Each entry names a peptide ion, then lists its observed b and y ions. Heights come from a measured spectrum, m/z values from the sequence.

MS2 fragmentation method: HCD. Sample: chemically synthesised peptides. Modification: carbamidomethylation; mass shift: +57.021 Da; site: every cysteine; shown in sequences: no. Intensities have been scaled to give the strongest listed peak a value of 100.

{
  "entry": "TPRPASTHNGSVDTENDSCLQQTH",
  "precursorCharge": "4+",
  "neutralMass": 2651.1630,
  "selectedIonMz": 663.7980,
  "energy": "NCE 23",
  "m_z": [156.077, 257.124, 313.666, 385.183, 393.682, 424.722, 437.198, 440.881, 474.564, 481.744, 494.711, 513.242, 517.578, 551.733, 553.771, 555.592, 593.935, 603.305, 622.945, 626.326, 660.818, 676.289, 711.342, 713.984, 756.670, 775.863, 786.356, 799.356, 832.885, 833.038, 848.437, 873.388, 890.398, 933.914, 971.403, 988.415, 1013.930, 1070.472, 1102.458],
  "intensity": [10, 28, 9, 32, 18, 3, 15, 2, 4, 4, 4, 50, 3, 12, 5, 4, 40, 25, 27, 67, 55, 4, 50, 2, 2, 100, 47, 2, 32, 2, 2, 41, 39, 28, 3, 14, 28, 5, 15],
  "label": ["y(1)", "y(2)", "y(5)++", "y(3)", "y(6)++", "b(8)++", "y(7)++", "b(13)+++", "b(14)+++", "b(9)++", "y(8)++", "y(4)", "b(15)+++", "y(9)++", "b(11)++", "b(16)+++", "b(17)+++", "b(12)++", "b(18)+++", "y(5)", "b(13)++", "b(19)+++", "b(14)++", "b(20)+++", "b(21)+++", "b(15)++", "y(6)", "b(22)+++", "b(16)++", "b(23)+++", "b(8)", "y(7)", "b(17)++", "b(18)++", "y(17)++", "y(8)", "b(19)++", "b(20)++", "y(9)"]
}

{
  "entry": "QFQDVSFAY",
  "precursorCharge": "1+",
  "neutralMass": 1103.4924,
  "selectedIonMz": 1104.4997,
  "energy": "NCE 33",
  "m_z": [182.081, 253.118, 276.134, 400.187, 404.193, 487.219, 519.220, 618.288, 705.320, 852.389, 923.426],
  "intensity": [7, 14, 100, 4, 46, 2, 70, 19, 5, 3, 3],
  "label": ["y(1)", "y(2)", "b(2)", "y(3)", "b(3)", "y(4)", "b(4)", "b(5)", "b(6)", "b(7)", "b(8)"]
}

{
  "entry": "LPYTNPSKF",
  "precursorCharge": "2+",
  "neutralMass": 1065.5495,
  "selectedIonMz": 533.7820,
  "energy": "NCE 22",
  "m_z": [166.086, 211.144, 294.181, 374.207, 428.714, 451.243, 475.255, 477.240, 478.266, 589.298, 592.309, 686.351, 693.357, 773.383, 856.420, 901.478, 953.473],
  "intensity": [8, 12, 4, 4, 7, 6, 2, 100, 9, 8, 5, 1, 10, 20, 29, 8, 18],
  "label": ["y(1)", "b(2)", "y(2)", "b(3)", "y(7)++", "b(8)++", "b(4)", "y(8)++", "y(4)", "b(5)", "y(5)", "b(6)", "y(6)", "b(7)", "y(7)", "b(8)", "y(8)"]
}

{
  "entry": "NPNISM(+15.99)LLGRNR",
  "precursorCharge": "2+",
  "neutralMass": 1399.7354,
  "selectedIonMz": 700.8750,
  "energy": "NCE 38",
  "m_z": [175.119, 212.103, 289.162, 326.146, 439.230, 502.284, 526.262, 595.327, 615.369, 728.453, 962.520],
  "intensity": [51, 100, 14, 32, 19, 9, 5, 7, 7, 7, 4],
  "label": ["y(1)", "b(2)", "y(2)", "b(3)", "b(4)", "y(4)", "b(5)", "y(10)++", "y(5)", "y(6)", "y(8)"]
}

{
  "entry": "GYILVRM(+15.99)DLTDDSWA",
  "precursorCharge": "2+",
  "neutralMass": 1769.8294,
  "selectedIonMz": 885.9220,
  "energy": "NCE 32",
  "m_z": [221.092, 276.134, 334.176, 447.260, 702.430, 849.465, 964.492, 1077.576, 1293.651, 1408.678, 1495.710],
  "intensity": [59, 100, 83, 24, 26, 24, 35, 75, 22, 54, 69],
  "label": ["b(2)", "y(2)", "b(3)", "b(4)", "b(6)", "b(7)", "b(8)", "b(9)", "b(11)", "b(12)", "b(13)"]
}

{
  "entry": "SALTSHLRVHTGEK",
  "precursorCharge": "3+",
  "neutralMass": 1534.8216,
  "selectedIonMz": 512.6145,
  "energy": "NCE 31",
  "m_z": [147.113, 159.076, 272.160, 276.155, 333.177, 373.208, 413.730, 433.746, 434.225, 470.272, 538.802, 551.809, 571.283, 582.318, 602.333, 632.841, 670.352, 689.383, 695.365, 724.902, 826.453, 866.484, 939.537],
  "intensity": [14, 31, 7, 2, 6, 1, 2, 1, 7, 3, 12, 2, 3, 32, 3, 98, 2, 100, 5, 11, 2, 1, 2],
  "label": ["y(1)", "b(2)", "b(3)", "y(2)", "y(3)", "b(4)", "y(7)++", "b(8)++", "y(4)", "y(8)++", "y(9)++", "b(10)++", "y(5)", "y(10)++", "b(11)++", "y(11)++", "y(6)", "y(12)++", "b(13)++", "y(13)++", "y(7)", "b(8)", "y(8)"]
}

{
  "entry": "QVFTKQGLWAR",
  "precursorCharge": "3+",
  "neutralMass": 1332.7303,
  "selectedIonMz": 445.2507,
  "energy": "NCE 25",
  "m_z": [175.119, 216.621, 228.134, 246.156, 273.163, 301.674, 365.703, 375.203, 429.751, 432.235, 476.250, 480.275, 544.798, 553.809, 580.317, 602.341, 603.343, 604.345, 730.399, 732.404, 858.494, 959.542],
  "intensity": [7, 7, 7, 16, 3, 1, 4, 1, 31, 77, 1, 43, 6, 100, 1, 45, 21, 6, 23, 1, 5, 1],
  "label": ["y(1)", "y(3)++", "b(2)", "y(2)", "y(4)++", "y(5)++", "y(6)++", "b(3)", "y(7)++", "y(3)", "b(4)", "y(8)++", "b(9)++", "y(9)++", "b(10)++", "y(5)", "y(10)++", "b(5)", "y(6)", "b(6)", "y(7)", "y(8)"]
}

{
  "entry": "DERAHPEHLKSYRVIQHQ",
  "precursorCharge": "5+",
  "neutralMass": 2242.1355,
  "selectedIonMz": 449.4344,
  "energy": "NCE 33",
  "m_z": [147.076, 201.093, 245.077, 263.143, 284.135, 305.141, 324.814, 344.186, 353.667, 386.884, 390.727, 401.178, 405.207, 412.194, 418.188, 424.579, 470.265, 472.215, 486.718, 513.279, 515.775, 525.278, 540.606, 543.260, 545.630, 573.629, 579.823, 607.307, 609.274, 611.324, 624.346, 636.365, 654.010, 704.894, 769.415, 780.448, 835.369, 916.482, 972.428, 1030.543, 1158.638],
  "intensity": [100, 2, 3, 1, 28, 38, 7, 1, 3, 3, 2, 21, 20, 6, 24, 6, 18, 21, 64, 6, 65, 12, 15, 10, 47, 7, 25, 6, 67, 20, 3, 12, 43, 9, 4, 1, 23, 5, 2, 2, 1],
  "label": ["y(1)", "b(3)++", "b(2)", "y(4)++", "y(2)", "b(5)++", "b(8)+++", "y(8)+++", "b(6)++", "y(9)+++", "y(6)++", "b(3)", "b(10)+++", "y(3)", "b(7)++", "y(10)+++", "y(11)+++", "b(4)", "b(8)++", "y(12)+++", "y(8)++", "y(4)", "b(13)+++", "b(9)++", "y(13)+++", "b(14)+++", "y(9)++", "b(10)++", "b(5)", "b(15)+++", "y(5)", "y(10)++", "b(16)+++", "y(11)++", "y(12)++", "y(6)", "b(7)", "b(15)++", "b(8)", "y(8)", "y(9)"]
}

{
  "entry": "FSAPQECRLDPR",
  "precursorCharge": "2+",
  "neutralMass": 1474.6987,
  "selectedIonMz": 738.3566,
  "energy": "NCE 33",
  "m_z": [175.119, 235.108, 272.172, 585.788, 660.299, 816.414, 976.431, 1089.515, 1204.542],
  "intensity": [9, 1, 100, 1, 1, 1, 1, 1, 64],
  "label": ["y(1)", "b(2)", "y(2)", "y(9)++", "b(6)", "y(6)", "b(8)", "b(9)", "b(10)"]
}

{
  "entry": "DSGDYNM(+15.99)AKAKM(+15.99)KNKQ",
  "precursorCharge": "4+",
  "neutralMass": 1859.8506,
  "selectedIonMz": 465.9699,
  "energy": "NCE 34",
  "m_z": [147.076, 203.066, 260.088, 275.171, 396.723, 432.242, 496.255, 531.808, 534.597, 553.604, 605.326, 662.347, 743.879],
  "intensity": [100, 88, 18, 37, 22, 27, 37, 42, 21, 44, 56, 73, 29],
  "label": ["y(1)", "b(2)", "b(3)", "y(2)", "y(6)++", "y(7)++", "y(12)+++", "y(9)++", "y(13)+++", "y(14)+++", "y(10)++", "y(11)++", "y(12)++"]
}

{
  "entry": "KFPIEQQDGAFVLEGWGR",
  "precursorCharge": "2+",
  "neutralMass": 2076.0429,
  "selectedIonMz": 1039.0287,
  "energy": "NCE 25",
  "m_z": [175.119, 232.140, 276.171, 475.241, 486.307, 604.284, 615.350, 717.368, 796.379, 816.436, 871.467, 901.447, 963.505, 974.981, 1091.563, 1206.590, 1334.649, 1360.690, 1462.707, 1473.774, 1591.750, 1602.816, 1801.887],
  "intensity": [3, 4, 7, 16, 2, 8, 4, 12, 3, 3, 3, 100, 4, 34, 24, 9, 8, 3, 10, 2, 11, 3, 8],
  "label": ["y(1)", "y(2)", "b(2)", "y(4)", "b(4)", "y(5)", "b(5)", "y(6)", "y(14)++", "y(7)", "b(7)", "y(16)++", "y(8)", "y(17)++", "y(10)", "y(11)", "y(12)", "b(12)", "y(13)", "b(13)", "y(14)", "b(14)", "y(16)"]
}

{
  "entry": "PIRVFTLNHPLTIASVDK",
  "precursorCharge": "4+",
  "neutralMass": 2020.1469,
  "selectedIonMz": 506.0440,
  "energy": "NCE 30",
  "m_z": [147.113, 211.144, 262.140, 307.195, 360.210, 392.561, 430.256, 448.240, 463.938, 472.277, 519.277, 539.811, 540.806, 588.338, 597.828, 604.344, 632.361, 642.039, 644.880, 654.370, 695.404, 733.409, 751.946, 778.428, 787.464, 846.493, 941.557, 943.546],
  "intensity": [58, 52, 32, 15, 15, 11, 12, 62, 23, 92, 80, 100, 26, 15, 16, 29, 37, 53, 20, 31, 55, 76, 24, 15, 16, 21, 54, 27],
  "label": ["y(1)", "b(2)", "y(2)", "b(5)++", "b(9)+++", "b(10)+++", "b(11)+++", "y(4)", "b(12)+++", "y(9)++", "y(5)", "b(9)++", "y(10)++", "b(10)++", "y(11)++", "y(16)+++", "y(6)", "y(17)+++", "b(11)++", "y(12)++", "b(12)++", "y(7)", "b(13)++", "y(14)++", "b(14)++", "y(8)", "b(8)", "y(9)"]
}

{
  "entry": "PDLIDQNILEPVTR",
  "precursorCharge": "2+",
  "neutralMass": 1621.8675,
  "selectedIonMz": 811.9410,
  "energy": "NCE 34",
  "m_z": [175.119, 213.087, 276.167, 326.171, 439.255, 472.288, 554.282, 601.330, 682.341, 714.414, 796.384, 827.499, 909.468, 941.541, 1069.600, 1184.627, 1297.711, 1410.795, 1525.822],
  "intensity": [23, 100, 7, 90, 10, 72, 14, 23, 5, 42, 6, 20, 5, 27, 26, 59, 18, 6, 5],
  "label": ["y(1)", "b(2)", "y(2)", "b(3)", "b(4)", "y(4)", "b(5)", "y(5)", "b(6)", "y(6)", "b(7)", "y(7)", "b(8)", "y(8)", "y(9)", "y(10)", "y(11)", "y(12)", "y(13)"]
}

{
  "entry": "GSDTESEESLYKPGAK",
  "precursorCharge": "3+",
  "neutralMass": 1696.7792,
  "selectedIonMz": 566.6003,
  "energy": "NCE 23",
  "m_z": [145.061, 147.113, 260.088, 332.195, 361.135, 372.224, 388.737, 432.253, 490.178, 496.774, 500.319, 577.210, 604.812, 663.382, 669.333, 719.857, 776.466, 777.370, 863.499, 992.541, 1121.584],
  "intensity": [17, 1, 6, 1, 11, 4, 1, 3, 4, 4, 2, 1, 59, 5, 53, 63, 1, 100, 2, 1, 1],
  "label": ["b(2)", "y(1)", "b(3)", "y(6)++", "b(4)", "y(4)", "y(7)++", "y(8)++", "b(5)", "y(9)++", "y(5)", "b(6)", "y(11)++", "y(6)", "y(12)++", "y(13)++", "y(7)", "y(14)++", "y(8)", "y(9)", "y(10)"]
}